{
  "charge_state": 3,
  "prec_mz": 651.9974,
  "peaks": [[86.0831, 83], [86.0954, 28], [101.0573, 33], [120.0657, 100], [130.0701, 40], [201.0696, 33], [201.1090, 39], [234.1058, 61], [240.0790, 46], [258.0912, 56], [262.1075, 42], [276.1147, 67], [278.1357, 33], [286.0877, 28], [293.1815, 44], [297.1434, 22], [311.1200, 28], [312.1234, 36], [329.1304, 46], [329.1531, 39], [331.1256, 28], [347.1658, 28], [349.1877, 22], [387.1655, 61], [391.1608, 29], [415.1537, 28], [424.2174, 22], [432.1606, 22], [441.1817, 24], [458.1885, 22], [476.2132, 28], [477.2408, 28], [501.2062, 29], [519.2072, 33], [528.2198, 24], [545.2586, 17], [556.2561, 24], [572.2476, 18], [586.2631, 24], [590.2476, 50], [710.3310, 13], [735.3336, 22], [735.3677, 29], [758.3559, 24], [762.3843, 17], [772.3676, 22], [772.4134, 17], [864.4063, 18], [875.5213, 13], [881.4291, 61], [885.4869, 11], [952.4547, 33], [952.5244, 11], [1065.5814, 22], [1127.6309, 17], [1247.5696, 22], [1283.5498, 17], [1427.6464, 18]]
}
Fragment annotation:
* 881.43 = y7
* 590.25 = b5
* 952.45 = y8
* 391.16 = b3
* 501.21 = b4-H2O
* 86.10 = imm. L/I
* 477.24 = y4
* 758.36 = b7-H2O
* 349.19 = y3
* 572.25 = b5-H2O
* 864.41 = y7-NH3
Top candidate: NFEQAVSIIAEQFQAMK
Chance of being right: 90%
Mods: none; Molecular formula: C87H136N22O27S; Calculated mass: 1952.9666 Da; Error: +1.9 ppm; Matched intensity: 18%; Bonds covered: 6 of 16; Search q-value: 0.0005; Organism: Bacillus subtilis; Stretches of unproven order: N1-E3, Q4-A5, V6-I9, E11-F13, A15-K17

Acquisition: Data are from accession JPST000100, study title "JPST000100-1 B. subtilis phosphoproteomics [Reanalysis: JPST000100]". Sample species: Bacillus subtilis. Experimental condition: extract: phosphopeptide enrichment. Proteolysis was carried out with trypsin. MS/MS acquired on TripleTOF 5600.